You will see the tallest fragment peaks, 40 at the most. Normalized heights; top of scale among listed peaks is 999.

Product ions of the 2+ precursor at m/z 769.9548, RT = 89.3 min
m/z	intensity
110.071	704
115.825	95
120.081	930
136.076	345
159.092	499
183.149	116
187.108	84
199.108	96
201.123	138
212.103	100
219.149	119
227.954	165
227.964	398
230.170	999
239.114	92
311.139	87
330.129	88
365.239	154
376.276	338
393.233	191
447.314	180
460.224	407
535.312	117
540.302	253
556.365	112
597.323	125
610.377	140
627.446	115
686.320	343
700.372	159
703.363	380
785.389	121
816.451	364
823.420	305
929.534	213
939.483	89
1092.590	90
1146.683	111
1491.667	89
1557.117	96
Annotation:
  120.081 Imm-F
  136.076 Imm-Y
  230.170 intact tag
  365.239 a1
  376.276 y1
  393.233 b1
  447.314 y2
  540.302 b2
  610.377 y3
  703.363 b3
  816.451 b4
  929.534 b5
  1092.590 b6
  1146.683 y7
Call: [TMT6plex]-YFYLLYAK[TMT6plex]
Reliability: 0.99
Mods: a TMT 6/10/11-plex tag on the N-terminus and a TMT 6/10/11-plex tag on K8
Calculated mass: 1537.8950 Da
Intensity explained: 49%
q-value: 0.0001
Protein: Pre-mRNA-splicing factor syf1 homolog (fand, A1Z9G2)
Order taken from the database: none

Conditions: Source organism: Drosophila melanogaster. Sample conditions: material: embryos; time: 18-24 h after egg laying; extract: anti-HA immunoprecipitation; mixed conditions: BRWD3-HA IP and Oregon-R control IP, 3 replicates each. Protein cleavage by trypsin. The instrument in this experiment was Orbitrap Fusion; ions were fragmented by HCD.